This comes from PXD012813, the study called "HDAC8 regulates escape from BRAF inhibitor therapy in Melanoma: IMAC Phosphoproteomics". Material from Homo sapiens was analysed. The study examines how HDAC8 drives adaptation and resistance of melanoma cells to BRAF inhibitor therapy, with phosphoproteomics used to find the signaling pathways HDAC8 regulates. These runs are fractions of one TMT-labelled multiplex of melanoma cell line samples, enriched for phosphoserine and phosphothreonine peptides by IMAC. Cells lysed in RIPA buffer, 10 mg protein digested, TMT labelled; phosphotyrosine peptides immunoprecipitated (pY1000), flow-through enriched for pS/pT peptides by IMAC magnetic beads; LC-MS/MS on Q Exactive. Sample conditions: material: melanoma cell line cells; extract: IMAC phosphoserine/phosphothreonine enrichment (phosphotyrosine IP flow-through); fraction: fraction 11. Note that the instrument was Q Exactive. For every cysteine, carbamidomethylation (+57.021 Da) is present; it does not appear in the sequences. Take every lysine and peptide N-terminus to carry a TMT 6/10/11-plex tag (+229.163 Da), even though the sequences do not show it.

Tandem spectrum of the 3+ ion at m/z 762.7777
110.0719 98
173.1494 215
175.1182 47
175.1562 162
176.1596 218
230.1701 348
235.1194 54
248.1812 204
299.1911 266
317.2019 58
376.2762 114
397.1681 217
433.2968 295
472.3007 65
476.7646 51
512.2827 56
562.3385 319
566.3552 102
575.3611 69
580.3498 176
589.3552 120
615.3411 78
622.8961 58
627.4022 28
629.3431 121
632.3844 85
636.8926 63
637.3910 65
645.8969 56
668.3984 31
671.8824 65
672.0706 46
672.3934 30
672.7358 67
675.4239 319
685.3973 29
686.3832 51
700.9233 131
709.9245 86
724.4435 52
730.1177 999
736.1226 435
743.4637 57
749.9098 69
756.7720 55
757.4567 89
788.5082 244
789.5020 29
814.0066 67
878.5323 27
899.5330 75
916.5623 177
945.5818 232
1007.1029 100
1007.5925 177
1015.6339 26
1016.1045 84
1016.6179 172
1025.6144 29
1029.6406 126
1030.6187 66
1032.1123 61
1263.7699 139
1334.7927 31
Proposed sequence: S(+79.97)PTKAPHLQLIEGK
Reliability: confident, 99%
Modified residues: phosphorylation on S1; Theoretical neutral mass: 2285.3117 Da; Share of listed intensity explained: 59%; Backbone bonds with an ion: 10 of 13; From protein: Band 4.1-like protein 2 (EPB41L2, O43491); Species: Homo sapiens; Stretches of unproven order: P2-K4, P6-H7
Identified fragments: 730.12 (precursor-H3PO4^3), 230.17 (whole tag), 562.34 (y3), 675.42 (y4), 433.30 (y2), 788.51 (y5), 945.58 (y13^2), 397.17 (b1), 916.56 (y6), 580.35 (b7-H3PO4^2), 1263.77 (y9), 700.92 (b9-H3PO4^2), 1029.64 (y7), 629.34 (b7^2), 376.28 (y1), 110.07 (Imm-H), 757.46 (b10-H3PO4^2), 632.38 (y9^2), 899.53 (y6-NH3), 749.91 (b9^2), 814.01 (b11-H3PO4^2), 637.39 (b8-H3PO4^2 isotope), 636.89 (b8-H3PO4^2), 512.28 (b5^2), 756.77 (precursor-H2O^3), 235.12 (internal-PH), 476.76 (b4^2), 1334.79 (y10), 789.50 (y5 isotope), 627.40 (internal-PTKA), 878.53 (b12-H3PO4^2)